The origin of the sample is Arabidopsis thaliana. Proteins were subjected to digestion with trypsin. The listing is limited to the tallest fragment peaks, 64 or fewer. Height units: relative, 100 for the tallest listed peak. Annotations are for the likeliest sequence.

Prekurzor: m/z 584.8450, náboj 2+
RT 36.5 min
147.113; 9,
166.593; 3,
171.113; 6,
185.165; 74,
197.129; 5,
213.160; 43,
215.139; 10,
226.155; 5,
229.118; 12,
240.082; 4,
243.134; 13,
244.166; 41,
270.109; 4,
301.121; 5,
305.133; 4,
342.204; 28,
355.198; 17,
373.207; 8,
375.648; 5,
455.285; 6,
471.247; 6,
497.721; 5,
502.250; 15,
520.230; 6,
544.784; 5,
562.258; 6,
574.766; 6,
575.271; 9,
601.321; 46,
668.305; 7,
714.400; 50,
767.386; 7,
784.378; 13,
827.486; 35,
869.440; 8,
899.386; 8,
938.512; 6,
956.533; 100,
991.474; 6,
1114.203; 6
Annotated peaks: y1 (147.113), a2 (185.165), b2 (213.160), int(EL-CO) (215.139), y2-H2O (226.155), int(VE) (229.118), int(EL) (243.134), y2 (244.166), b3 (342.204), y3-H2O (355.198), y3 (373.207), b4 (455.285), int(IVEE) (471.247), y4 (502.250), y5 (601.321), y6 (714.400), y7 (827.486), y8-H2O (938.512), y8 (956.533)
Candidate: LVELIVEEPK
Confidence: 0.99
Modified residues: none | Chemical formula: C54H93N11O17 | Calculated mass: 1167.6751 Da | Precursor mass error: +0.3 ppm | Matched intensity: 80% | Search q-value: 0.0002 | From protein: ATP sulfurylase 1, chloroplastic (APS1, Q9LIK9) | Location: 58-67 | Protein's organism: Arabidopsis thaliana | Measured neutral mass: 1167.675 Da